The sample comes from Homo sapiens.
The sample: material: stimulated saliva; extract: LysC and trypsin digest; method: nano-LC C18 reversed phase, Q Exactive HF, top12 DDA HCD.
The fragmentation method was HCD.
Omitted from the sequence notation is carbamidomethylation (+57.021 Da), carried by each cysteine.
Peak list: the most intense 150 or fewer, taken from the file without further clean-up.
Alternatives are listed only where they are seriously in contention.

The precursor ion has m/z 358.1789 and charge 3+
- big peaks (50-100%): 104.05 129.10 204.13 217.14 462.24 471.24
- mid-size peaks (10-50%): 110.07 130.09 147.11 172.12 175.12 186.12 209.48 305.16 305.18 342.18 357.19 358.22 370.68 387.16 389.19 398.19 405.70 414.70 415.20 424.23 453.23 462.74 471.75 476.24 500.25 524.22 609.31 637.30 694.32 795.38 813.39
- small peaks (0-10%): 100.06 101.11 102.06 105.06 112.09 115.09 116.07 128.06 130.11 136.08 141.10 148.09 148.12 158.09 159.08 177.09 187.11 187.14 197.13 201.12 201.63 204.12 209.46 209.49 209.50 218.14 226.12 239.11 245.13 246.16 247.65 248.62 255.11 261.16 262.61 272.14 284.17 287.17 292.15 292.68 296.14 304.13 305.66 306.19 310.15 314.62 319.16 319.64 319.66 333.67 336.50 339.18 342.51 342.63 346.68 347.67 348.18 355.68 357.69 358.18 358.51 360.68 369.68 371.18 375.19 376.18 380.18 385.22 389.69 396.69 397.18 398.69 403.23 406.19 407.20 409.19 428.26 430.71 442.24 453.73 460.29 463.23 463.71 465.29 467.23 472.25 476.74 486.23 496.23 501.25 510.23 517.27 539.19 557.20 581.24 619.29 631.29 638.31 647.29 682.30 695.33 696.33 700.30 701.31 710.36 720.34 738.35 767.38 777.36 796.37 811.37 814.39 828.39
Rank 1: MLDRDHTGK, 0.99
Modified residues: none
Chemical formula: C43H73N15O15S
Error: +1.6 ppm
Intensity explained: 57%
Bond coverage: 6 of 8
Neutral mass: 1071.515 Da
Ion assignments:
* 101.11 = K immonium
* 104.05 = M immonium
* 105.06 = M immonium isotope
* 110.07 = H immonium
* 112.09 = R-17 immonium
* 129.10 = y1-18
* 130.09 = y1-17
* 130.11 = y1-18 isotope
* 147.11 = y1
* 148.12 = y1 isotope
* 159.08 = internal TG
* 186.12 = y2-18
* 187.11 = y2-17
* 204.13 = y2
* 217.14 = a2
* 218.14 = a2 isotope
* 239.11 = internal HT
* 245.13 = b2
* 272.14 = internal DR
* 287.17 = y3-18
* 296.14 = internal HTG
* 305.18 = y3
* 306.19 = y3 isotope
* 348.18 = y6-18^2
* 358.18 = precursor^3
* 358.51 = precursor^3 isotope
* 385.22 = internal LDR
* 387.16 = internal DRD
* 405.70 = y7-18^2
* 409.19 = internal RDH
* 414.70 = y7^2
* 415.20 = y7^2 isotope
* 424.23 = y4-18
* 442.24 = y4
* 462.24 = y8-18^2
* 462.74 = y8-18^2 isotope
* 463.71 = b8^2
* 471.24 = y8^2
* 471.75 = y8^2 isotope
* 472.25 = y8^2 2nd isotope
* 500.25 = internal LDRD
* 501.25 = internal LDRD isotope
* 524.22 = internal DRDH
* 631.29 = b5
* 811.37 = y7-17
* 828.39 = y7